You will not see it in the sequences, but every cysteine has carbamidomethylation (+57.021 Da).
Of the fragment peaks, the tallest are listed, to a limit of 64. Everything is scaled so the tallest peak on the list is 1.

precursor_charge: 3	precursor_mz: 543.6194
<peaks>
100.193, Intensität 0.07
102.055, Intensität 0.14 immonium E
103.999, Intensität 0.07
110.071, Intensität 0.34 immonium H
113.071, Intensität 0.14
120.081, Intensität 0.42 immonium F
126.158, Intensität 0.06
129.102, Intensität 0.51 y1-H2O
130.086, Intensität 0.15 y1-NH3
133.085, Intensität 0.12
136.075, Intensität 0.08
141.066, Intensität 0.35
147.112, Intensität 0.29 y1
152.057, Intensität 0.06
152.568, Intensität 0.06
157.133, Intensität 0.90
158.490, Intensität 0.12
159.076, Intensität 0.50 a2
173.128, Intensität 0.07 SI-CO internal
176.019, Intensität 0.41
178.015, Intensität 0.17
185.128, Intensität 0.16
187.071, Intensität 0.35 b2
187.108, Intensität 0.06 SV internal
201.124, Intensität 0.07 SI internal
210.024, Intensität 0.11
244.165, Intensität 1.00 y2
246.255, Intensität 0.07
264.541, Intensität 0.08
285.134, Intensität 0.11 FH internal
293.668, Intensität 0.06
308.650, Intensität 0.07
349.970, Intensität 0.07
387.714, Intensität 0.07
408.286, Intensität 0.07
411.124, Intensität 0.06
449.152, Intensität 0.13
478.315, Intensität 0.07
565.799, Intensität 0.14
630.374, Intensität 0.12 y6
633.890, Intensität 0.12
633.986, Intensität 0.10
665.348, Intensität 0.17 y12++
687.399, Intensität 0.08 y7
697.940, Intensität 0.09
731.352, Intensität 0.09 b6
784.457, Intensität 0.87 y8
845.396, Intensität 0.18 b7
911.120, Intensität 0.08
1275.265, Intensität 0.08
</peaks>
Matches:
  GEIFHFNPGSVSIPK - 0.99
Modifications: none
Chemical formula: C76H113N19O21
Monoisotopic mass: 1627.8358 Da
Precursor mass error: +0.3 ppm
Backbone bonds with an ion: 8 of 14
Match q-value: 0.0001
Measured neutral mass: 1627.836 Da
Order taken from the database: G1-E2, F4-F6, S10-I13

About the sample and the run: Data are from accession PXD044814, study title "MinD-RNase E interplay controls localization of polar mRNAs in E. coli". The sample material stems from Escherichia coli. The sample: strain: chi1488 (minicell-producing); material: minicells (cell poles); extract: anti-GFP pull-down of MS2-GFP-bound RNA, on-bead tryptic digest. Enzymatic digestion was performed using trypsin. Spectra from Q Exactive Plus. Fragment m/z values are singly charged equivalents where a charge could be assigned, and as recorded otherwise.